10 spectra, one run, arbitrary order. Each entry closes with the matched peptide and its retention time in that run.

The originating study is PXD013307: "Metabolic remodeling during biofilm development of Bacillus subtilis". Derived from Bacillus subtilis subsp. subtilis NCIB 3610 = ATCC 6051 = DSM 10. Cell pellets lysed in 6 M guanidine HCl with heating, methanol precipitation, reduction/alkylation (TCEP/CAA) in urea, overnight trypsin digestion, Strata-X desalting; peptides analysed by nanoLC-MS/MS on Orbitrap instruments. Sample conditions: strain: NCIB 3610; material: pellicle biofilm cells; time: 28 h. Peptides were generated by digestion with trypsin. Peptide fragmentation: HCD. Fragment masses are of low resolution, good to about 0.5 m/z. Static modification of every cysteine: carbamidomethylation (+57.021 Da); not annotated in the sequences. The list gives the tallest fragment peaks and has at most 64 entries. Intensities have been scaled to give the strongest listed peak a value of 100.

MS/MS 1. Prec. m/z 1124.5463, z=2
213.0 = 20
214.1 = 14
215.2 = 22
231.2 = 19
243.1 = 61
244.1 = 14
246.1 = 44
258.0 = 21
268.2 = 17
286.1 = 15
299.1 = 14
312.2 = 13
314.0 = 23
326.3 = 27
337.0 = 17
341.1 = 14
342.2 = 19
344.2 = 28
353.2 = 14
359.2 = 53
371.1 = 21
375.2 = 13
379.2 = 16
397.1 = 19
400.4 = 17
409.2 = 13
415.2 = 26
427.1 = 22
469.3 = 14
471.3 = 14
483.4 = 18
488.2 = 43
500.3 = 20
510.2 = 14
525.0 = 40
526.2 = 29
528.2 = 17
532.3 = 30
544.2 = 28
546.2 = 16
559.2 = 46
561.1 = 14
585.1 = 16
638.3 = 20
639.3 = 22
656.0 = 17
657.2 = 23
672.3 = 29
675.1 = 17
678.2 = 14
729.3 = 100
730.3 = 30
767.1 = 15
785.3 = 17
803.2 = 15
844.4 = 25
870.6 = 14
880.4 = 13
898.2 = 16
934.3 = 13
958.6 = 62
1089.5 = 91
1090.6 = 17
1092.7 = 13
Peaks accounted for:
246.1,y2 +AR
359.2,y3 +L
488.2,y4 +E
559.2,y5 +A
672.3,y6 +L
729.3,y7 +G
844.4,y8 +D
958.6,y9 +N
1089.5,y10 +M
243.1,b2 +IE
344.2,b3 +T
546.2,b5 +TT
803.2,b7 +EQ
342.2,y3-NH3
528.2,b5-H2O
657.2,b6-H2O
785.3,b7-H2O
215.2,a2
730.3,y7 isotope
1090.6,y10 isotope
Possible sequences: {"IETTTEQINEMNDGLAELAR": "almost certain, 99%"}
RT: 47.6 min

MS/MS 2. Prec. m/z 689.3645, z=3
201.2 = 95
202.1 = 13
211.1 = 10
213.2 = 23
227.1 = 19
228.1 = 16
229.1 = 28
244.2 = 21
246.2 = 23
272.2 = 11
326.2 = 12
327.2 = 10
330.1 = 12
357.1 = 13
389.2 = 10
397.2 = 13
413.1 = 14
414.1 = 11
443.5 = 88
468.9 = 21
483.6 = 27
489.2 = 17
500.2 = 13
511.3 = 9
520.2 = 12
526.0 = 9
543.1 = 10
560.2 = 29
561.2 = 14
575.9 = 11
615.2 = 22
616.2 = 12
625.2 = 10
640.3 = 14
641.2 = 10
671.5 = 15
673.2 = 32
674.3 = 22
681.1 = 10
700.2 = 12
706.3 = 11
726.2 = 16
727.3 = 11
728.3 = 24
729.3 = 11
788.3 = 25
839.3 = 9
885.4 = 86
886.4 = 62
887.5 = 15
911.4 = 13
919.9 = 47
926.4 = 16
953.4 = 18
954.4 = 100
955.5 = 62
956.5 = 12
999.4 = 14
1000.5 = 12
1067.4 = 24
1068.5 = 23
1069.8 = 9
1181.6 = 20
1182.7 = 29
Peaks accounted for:
246.2,y2 +VK
489.2,y4 +NE
560.2,y5 +A
673.2,y6 +L
788.3,y7 +D
885.4,y8 +P
443.5,y8^2
999.4,y9 +N
500.2,y9^2
726.2,y13^2
919.9,y16^2 +TER
229.1,b2 +DL
330.1,b3 +T
615.2,b5 +ER
728.3,b6 +L
413.1,b7^2 +P
954.4,b8 +E
1067.4,b9 +I
1181.6,b10 +N
640.3,b11^2 +P
357.1,y3-H2O
201.2,a2
926.4,a8
561.2,y5 isotope
729.3,b6 isotope
886.4,y8 isotope
955.5,b8 isotope
Possible sequences: {"DLTERLPEINPDLANEVK": "almost certain, 99%"}
RT: 46.2 min

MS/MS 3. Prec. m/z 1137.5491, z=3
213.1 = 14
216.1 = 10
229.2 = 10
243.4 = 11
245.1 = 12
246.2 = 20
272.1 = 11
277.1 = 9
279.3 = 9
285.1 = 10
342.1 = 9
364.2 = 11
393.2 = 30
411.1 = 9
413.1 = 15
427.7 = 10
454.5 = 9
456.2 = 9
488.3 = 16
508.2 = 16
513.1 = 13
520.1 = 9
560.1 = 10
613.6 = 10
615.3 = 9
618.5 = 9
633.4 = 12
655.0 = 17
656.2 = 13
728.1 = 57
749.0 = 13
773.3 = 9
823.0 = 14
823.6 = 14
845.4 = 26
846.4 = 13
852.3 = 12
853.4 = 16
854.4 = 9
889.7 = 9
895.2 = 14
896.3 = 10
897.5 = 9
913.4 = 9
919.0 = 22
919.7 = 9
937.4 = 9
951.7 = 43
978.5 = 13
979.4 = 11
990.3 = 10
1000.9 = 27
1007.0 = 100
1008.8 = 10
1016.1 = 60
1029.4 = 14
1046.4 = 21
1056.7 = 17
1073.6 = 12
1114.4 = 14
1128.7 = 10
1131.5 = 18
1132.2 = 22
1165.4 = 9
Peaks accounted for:
246.2,y2 +VK
393.2,y3 +F
508.2,y4 +D
913.4,y7 +EEF
1165.4,y9 +HD
823.6,y13^2
364.2,b3 +LIH
633.4,b5 +LR
845.4,b7 +PD
728.1,b12^2
951.7,b15^2 +YFH
1016.1,b16^2 +E
229.2,y2-NH3
1007.0,b16-H2O^2
978.5,y15^2 or y23^3
1131.5,prec-H2O^3
846.4,b7 isotope
Possible sequences: {"LIHLRPDYSMIDYFHELTHDEEFDFVK as its M+1 isotope": "highly likely, 85%"}
RT: 58.5 min

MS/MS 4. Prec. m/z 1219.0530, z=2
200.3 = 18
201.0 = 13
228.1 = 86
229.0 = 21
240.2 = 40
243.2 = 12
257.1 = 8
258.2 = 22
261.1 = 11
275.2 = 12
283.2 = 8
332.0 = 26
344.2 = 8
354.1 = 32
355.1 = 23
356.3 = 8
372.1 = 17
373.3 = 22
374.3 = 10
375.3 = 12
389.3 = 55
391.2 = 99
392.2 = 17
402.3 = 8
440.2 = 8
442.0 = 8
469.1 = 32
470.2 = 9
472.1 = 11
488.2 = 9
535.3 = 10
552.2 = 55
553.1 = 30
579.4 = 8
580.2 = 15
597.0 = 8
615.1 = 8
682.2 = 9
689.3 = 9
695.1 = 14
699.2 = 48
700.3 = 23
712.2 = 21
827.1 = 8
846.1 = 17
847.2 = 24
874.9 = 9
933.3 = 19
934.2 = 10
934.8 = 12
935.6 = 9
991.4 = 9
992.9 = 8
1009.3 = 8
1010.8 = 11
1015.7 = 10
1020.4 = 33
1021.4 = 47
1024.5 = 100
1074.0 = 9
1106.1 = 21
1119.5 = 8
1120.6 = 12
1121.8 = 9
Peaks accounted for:
275.2,y2 +QK
389.3,y3 +N
552.2,y4 +Y
699.2,y5 +F
846.1,y6 +F
933.3,y7 +S
1020.4,y8 +S
1119.5,y9 +V
228.1,b2 +NL
391.2,b3 +Y
488.2,b4 +P
257.1,y2-H2O
372.1,y3-NH3
535.3,y4-NH3
682.2,y5-NH3
373.3,b3-H2O
392.2,b3 isotope
700.3,y5 isotope
934.2,y7 isotope
Possible sequences: {"NLYPAANDQDDTVSSFFYNQK": "almost certain, 99%"}
RT: 47.8 min

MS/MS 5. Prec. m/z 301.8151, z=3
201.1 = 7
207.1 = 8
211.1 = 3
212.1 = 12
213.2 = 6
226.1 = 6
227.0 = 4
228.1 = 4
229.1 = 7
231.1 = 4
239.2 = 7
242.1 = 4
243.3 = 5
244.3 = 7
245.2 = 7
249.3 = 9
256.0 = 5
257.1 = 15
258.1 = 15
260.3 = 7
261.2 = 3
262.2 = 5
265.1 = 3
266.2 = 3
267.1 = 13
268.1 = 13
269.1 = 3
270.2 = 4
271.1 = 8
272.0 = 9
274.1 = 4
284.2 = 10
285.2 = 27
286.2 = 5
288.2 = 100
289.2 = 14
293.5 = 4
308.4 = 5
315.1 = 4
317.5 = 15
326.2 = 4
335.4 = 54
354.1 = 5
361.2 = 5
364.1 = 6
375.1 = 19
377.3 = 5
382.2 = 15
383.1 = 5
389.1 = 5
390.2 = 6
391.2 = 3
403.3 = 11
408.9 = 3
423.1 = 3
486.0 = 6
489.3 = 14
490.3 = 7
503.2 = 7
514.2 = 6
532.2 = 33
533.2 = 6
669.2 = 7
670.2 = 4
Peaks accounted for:
288.2,y2 +LR
403.3,y3 +D
532.2,y4 +E
335.4,y5^2 +H
267.1,y4^2 or y6-H2O^3
533.2,y4 isotope
Possible sequences: {"SFHEDLR": "highly likely, 95%"}
RT: 20.7 min

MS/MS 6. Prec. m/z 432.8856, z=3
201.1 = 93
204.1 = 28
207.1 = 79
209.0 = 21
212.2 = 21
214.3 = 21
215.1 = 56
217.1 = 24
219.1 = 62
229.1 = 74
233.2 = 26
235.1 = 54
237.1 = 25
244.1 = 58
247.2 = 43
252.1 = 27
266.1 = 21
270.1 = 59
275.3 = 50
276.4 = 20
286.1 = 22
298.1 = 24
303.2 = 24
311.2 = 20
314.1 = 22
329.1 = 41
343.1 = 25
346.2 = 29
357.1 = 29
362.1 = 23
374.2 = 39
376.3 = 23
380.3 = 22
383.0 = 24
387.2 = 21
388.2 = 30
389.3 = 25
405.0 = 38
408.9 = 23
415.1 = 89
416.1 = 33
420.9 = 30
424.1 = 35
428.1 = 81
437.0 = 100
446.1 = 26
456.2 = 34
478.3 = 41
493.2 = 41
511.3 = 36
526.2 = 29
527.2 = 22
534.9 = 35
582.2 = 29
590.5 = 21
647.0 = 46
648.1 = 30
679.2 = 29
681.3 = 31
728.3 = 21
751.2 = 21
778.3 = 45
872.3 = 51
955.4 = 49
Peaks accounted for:
204.1,y2 +GK
374.2,y4 +VA
511.3,y5 +H
420.9,y8^2 +DDV
955.4,y9 +D
478.3,y9^2
534.9,y10^2 +I
229.1,b2 +VE
493.2,y5-H2O
201.1,a2
314.1,a3
357.1,y4-NH3 or y10^3
Possible sequences: {"VEIDDDVHVAGK": "almost certain, 99%"}
RT: 26.9 min

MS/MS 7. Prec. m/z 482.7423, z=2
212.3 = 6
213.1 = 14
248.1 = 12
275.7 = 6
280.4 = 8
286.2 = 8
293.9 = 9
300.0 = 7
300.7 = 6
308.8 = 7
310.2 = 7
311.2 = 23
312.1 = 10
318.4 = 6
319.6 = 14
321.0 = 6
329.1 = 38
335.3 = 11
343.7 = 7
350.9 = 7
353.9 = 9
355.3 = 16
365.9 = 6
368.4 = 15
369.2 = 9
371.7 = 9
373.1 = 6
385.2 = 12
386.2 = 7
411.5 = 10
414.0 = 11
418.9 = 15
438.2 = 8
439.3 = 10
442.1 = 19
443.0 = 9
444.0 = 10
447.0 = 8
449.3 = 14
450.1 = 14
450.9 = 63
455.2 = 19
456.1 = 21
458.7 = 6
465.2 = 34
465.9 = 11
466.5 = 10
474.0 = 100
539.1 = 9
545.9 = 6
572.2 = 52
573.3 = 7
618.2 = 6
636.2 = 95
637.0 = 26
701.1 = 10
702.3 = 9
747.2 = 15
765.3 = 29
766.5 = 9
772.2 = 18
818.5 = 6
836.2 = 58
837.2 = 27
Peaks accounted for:
248.1,y2 +TK
539.1,y5 +GM(ox)S
636.2,y6 +P
765.3,y7 +E
836.2,y8 +A
329.1,b3 +KAE
618.2,y6-H2O
465.2,b5-H2O
474.0,prec-H2O^2
637.0,y6 isotope
766.5,y7 isotope
837.2,y8 isotope
Possible sequences: {"KAEPGM(ox)STK": "almost certain, 99%"}
RT: 13.7 min

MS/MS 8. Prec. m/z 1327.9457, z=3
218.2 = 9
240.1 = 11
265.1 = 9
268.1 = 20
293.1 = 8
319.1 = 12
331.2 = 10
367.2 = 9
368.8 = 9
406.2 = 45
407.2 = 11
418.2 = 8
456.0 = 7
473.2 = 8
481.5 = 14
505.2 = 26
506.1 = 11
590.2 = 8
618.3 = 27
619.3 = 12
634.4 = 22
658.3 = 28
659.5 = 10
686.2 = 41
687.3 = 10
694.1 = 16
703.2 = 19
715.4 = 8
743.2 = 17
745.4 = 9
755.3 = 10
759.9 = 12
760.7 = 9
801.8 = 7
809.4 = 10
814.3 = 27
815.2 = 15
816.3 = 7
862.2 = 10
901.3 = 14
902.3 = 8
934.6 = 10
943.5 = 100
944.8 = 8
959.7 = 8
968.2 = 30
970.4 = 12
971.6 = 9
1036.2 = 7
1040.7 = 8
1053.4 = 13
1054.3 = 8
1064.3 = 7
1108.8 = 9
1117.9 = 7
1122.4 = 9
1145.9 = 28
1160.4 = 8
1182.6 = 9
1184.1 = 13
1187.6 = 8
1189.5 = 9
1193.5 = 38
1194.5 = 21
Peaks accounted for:
218.2,y2 +AK
319.1,y3 +T
406.2,y4 +S
505.2,y5 +V
618.3,y6 +L
755.3,y7 +H
970.4,y9 +TN
634.4,y12^2 +PAE
759.9,y14^2 +NH
809.4,y15^2 +V
331.2,b3 +GIC
418.2,b4 +S
686.2,b6 +MH
743.2,b7 +G
814.3,b8 +A
901.3,b9 +S
1064.3,b10 +Y
1193.5,b11 +E
1122.4,b30^3
407.2,y4 isotope
506.1,y5 isotope
619.3,y6 isotope
687.3,b6 isotope
815.2,b8 isotope
902.3,b9 isotope
971.6,y9 isotope
1194.5,b11 isotope
Possible sequences: {"GICSMHGASYEYTYEQGYPAVVNHPAETNHLVSTAK": "almost certain, 99%"}
RT: 36.1 min

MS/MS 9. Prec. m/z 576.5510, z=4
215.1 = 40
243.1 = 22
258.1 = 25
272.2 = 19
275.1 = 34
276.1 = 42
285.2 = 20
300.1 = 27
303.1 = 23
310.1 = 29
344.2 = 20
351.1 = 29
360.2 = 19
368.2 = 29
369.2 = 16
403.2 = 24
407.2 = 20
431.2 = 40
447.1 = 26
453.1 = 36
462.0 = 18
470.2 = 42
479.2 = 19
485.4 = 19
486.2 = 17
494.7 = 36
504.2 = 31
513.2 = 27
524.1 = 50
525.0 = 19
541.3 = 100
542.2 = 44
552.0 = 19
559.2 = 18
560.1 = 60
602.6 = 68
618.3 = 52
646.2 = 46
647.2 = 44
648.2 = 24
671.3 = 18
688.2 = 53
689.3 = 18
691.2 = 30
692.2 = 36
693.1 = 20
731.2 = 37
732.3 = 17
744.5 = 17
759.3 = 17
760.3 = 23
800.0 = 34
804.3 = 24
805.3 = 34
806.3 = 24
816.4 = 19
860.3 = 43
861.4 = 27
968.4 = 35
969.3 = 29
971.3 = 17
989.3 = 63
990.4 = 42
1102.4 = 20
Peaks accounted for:
310.1,y2 +YK
447.1,y3 +H
504.2,y4 +G
618.3,y5 +N
731.2,y6 +I
860.3,y7 +E
989.3,y8 +E
1102.4,y9 +L
602.6,y10^2 +T
744.5,y13^2 +NGI
470.2,b4
541.3,b5 +A
816.4,b7 +FQ
671.3,b6-NH3
513.2,a5
688.2,b6 or y18^3
542.2,b5 isotope
732.3,y6 isotope
861.4,y7 isotope
990.4,y8 isotope
Possible sequences: {"KLNNAFQNGITLEEINGHYK": "almost certain, 99%"}
RT: 39.0 min

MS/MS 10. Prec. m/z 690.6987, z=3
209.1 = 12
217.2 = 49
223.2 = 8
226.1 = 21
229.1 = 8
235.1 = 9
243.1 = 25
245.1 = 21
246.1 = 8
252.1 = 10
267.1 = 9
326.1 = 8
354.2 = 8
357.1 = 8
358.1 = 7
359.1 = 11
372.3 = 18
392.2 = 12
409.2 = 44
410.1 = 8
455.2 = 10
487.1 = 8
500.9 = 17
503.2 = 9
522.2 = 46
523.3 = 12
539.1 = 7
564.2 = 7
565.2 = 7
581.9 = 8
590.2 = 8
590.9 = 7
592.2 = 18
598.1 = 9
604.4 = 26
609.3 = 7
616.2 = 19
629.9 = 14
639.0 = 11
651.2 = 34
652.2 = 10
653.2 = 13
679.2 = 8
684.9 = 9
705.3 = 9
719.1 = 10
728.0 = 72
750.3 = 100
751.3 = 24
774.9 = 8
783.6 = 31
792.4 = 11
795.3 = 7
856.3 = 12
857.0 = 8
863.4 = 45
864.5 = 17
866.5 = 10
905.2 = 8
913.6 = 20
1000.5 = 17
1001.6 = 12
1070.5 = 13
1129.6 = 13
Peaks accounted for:
409.2,y3 +PHR
522.2,y4 +L
651.2,y5 +E
326.1,y5^2
750.3,y6 +V
863.4,y7 +I
1000.5,y8 +H
500.9,y8^2
1129.6,y9 +E
629.9,y10^2 +E
679.2,y11^2 +V
728.0,y12^2 +P
792.4,y13^2 +E
856.3,y14^2 +K
913.6,y15^2 +N
609.3,y15^3
653.2,y16^3 +M
245.1,b2 +LM
359.1,b3 +N
487.1,b4 +K
616.2,b5 +E
357.1,b6^2 +P
1070.5,b9 +VEE
604.4,b10^2 +H
774.9,b13^2 +IVE
392.2,y3-NH3
795.3,b7-NH3
217.2,a2
684.9,prec-H2O^3
410.1,y3 isotope
523.3,y4 isotope
652.2,y5 isotope
751.3,y6 isotope
864.5,y7 isotope
1001.6,y8 isotope
Possible sequences: {"LMNKEPVEEHIVELPHR": "almost certain, 99%"}
RT: 31.7 min